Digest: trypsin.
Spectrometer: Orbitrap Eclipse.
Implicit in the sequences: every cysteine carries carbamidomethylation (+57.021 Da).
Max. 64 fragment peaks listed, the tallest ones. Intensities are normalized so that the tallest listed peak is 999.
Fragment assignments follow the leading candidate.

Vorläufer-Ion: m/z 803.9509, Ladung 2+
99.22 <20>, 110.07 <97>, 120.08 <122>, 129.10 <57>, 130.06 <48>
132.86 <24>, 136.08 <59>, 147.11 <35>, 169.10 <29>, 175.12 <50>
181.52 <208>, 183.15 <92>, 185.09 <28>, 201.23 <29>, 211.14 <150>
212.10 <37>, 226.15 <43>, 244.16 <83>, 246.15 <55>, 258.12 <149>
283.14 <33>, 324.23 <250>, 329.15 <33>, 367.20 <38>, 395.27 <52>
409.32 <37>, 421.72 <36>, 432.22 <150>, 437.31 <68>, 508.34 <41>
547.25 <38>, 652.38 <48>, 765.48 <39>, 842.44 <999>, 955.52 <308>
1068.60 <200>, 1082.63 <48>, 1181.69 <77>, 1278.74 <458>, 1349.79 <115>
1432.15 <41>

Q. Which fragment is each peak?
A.
| m/z | ion |
|---|---|
| 169.10 | internal AP |
| 175.12 | y1 |
| 183.15 | internal PL-CO |
| 211.14 | internal PL |
| 246.15 | y2 |
| 258.12 | b2 |
| 324.23 | internal PLL |
| 395.27 | internal APLL |
| 421.72 | y8++ |
| 432.22 | y4 |
| 437.31 | internal PLLL |
| 547.25 | y5 |
| 652.38 | b6 |
| 842.44 | y8 |
| 955.52 | y9 |
| 1068.60 | y10 |
| 1181.69 | y11 |
| 1278.74 | y12 |
| 1349.79 | y13 |

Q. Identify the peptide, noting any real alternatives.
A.
* AWAPLLLPVVDGEAR - near certain, 99%

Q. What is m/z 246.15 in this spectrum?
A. What appears at m/z 246.15 is y2, namely the last 2 residues (AR), charge 1+.

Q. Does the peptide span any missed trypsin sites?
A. The peptide contains none.

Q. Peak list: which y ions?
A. y1, y2, y4, y5, y8, y9, y10, y11, y12 and y13.